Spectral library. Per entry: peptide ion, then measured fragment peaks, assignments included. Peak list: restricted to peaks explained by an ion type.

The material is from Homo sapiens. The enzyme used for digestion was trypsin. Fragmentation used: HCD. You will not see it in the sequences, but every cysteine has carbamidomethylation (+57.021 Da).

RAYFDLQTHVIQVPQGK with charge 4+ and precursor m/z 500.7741
187.11	1722 y2-NH3
204.13	1970 y2
215.13	2488 y4(2+)
226.12	1691 int(PQ)
263.10	565 int(FD)
283.14	700 int(PQG)
332.19	714 y3
391.21	2974 b3
411.23	633 y4-H2O
429.25	10000 y4
466.24	720 int(QTHV)
503.29	627 y9(2+)
528.31	1139 y5
538.28	1794 b4
557.77	942 b9-H2O(2+)
566.78	3745 b9(2+)
607.31	727 b10-H2O(2+)
608.84	803 y11-H2O(2+)
609.34	1091 y11-NH3(2+)
616.31	4614 b10(2+)
617.85	753 y11(2+)
653.30	6143 b5
656.37	580 y6
663.85	653 b11-H2O(2+)
672.86	3894 b11(2+)
736.89	2959 b12(2+)
766.39	564 b6
769.46	739 y7
868.52	654 y8
995.50	674 b8
Probability correct: 99%

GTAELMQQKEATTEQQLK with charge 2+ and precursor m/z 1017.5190
129.10	2417 y1-H2O
147.11	2133 y1
212.10	3510 b3-H2O
230.11	1642 b3
257.13	2502 int(QQ)
260.20	3783 y2
314.17	2113 int(AEL)
359.16	7283 b4
370.25	2315 y3-H2O
371.24	2634 y3-NH3
388.17	2354 int(MQQ)
388.26	2622 y3
603.28	2198 b6
645.36	2212 y5
707.87	2348 y12-NH3(2+)
746.41	2358 y6
847.45	2922 y7
887.92	1980 b16(2+)
918.49	7170 y8
1008.52	6261 precursor-H2O(2+)
1009.01	10000 precursor-NH3(2+)
1047.54	7790 y9
Probability correct: 99%